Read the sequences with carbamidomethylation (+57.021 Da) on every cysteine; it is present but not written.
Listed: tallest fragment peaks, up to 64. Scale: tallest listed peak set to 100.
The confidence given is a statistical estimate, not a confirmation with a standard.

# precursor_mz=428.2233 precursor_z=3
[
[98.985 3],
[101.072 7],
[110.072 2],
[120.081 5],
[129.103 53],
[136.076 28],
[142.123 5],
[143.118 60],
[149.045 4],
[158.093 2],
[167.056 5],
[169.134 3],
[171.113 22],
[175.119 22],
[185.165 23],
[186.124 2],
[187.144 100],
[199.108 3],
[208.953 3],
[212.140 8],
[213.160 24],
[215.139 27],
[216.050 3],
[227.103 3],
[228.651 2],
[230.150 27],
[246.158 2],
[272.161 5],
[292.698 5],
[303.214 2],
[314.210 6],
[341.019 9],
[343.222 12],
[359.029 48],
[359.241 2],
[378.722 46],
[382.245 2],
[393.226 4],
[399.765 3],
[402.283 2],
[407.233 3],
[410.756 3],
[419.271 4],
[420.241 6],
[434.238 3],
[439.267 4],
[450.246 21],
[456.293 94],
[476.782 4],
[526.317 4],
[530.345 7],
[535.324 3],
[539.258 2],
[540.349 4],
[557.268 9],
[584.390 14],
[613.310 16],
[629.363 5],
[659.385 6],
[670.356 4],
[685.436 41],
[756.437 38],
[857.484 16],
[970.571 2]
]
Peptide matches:
- GGKDAAGIYGFAR, fairly high
Theoretical neutral mass: 1281.6466 Da; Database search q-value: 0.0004; Source protein: Uncharacterized protein (Esi_0005_0249, D8LNW4); Position in protein: 25-37; Organism: Ectocarpus siliculosus; Measured neutral mass: 1281.648 Da
Annotated peaks:
136.076: imm Y
175.119: y1+
450.246: y4+
613.310: y5+
557.268: b7+
120.081: imm F
393.226: y3+
670.356: b8+
539.258: b7-H2O+
158.093: y1-NH3+
246.158: y2+
Probably mixed in: TIVLTPEQVKR (3+), giving b2+ 215.139, y2+ 303.214, b3+ 314.210, y3+ 402.283, y4+ 530.345, y5+ 659.385, y6+ 756.437, y7+ 857.484, y8+ 970.571

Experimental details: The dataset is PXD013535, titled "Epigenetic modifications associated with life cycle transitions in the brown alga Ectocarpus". The sample material stems from Ectocarpus siliculosus. Sample conditions: strain: Ec32; material: histones from isolated nuclei; extract: acid-extracted histones, SDS-PAGE gel band, protease digest. The protease here was trypsin. The mass spectrometer used was Q Exactive HF-X, with HCD as the fragmentation method.